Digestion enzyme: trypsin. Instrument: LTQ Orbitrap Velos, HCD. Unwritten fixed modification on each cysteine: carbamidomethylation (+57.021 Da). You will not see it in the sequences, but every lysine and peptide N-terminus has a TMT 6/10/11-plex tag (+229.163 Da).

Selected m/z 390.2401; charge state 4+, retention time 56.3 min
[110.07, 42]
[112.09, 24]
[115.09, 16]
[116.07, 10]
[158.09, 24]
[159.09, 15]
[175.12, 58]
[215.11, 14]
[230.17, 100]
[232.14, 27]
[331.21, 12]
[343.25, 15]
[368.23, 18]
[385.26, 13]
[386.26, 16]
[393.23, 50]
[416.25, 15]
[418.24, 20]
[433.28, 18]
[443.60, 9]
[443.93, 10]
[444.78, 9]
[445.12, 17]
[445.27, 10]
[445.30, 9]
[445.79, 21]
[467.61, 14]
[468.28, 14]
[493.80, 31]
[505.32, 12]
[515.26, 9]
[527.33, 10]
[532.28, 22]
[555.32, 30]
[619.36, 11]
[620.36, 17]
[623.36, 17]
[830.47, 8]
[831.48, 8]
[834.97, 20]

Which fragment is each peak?
y1+ (175.12) | y2+ (232.14) | y3+ (331.21) | y4+ (418.24) | y5+ (532.28) | y6++ (445.27) | y7++ (493.80) | b1+ (416.25) | y1-NH3+ (158.09) | y2-NH3+ (215.11) | y5-NH3+ (515.26) | b2-NH3+ (555.32) | b4-NH3++ (505.32) | immonium R-NH3 (112.09) | immonium W (159.09) | tag ion (230.17)

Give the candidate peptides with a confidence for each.
WRPKNSVGR
Conf.: almost certain, 99%
Runners-up: none found